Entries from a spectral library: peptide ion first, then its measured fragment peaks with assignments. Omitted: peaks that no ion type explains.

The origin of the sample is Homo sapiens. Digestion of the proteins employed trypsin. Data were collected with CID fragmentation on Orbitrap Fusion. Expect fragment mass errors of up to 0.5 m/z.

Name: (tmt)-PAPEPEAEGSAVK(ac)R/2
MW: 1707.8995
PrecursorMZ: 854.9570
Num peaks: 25
328.13 3 y2-NH3
370.24 17 a2
398.26 49 b2
515.23 2 y4
596.32 11 a4
602.27 2 y5
624.25 50 b4
625.16 4 b4 isotope
659.36 36 y6
788.52 4 y7
833.47 7 b6-NH3
845.98 14 prec-H2O 2+
859.43 7 y8
921.42 6 b7
1050.58 21 b8
1085.68 64 y10
1194.46 3 b10
1196.62 2 y11-H2O
1214.54 3 y11
1265.66 6 b11
1293.65 2 y12-H2O
1311.86 100 y12
1364.68 11 b12
1382.69 8 y13
1383.61 2 y13 isotope
Confidence: 99%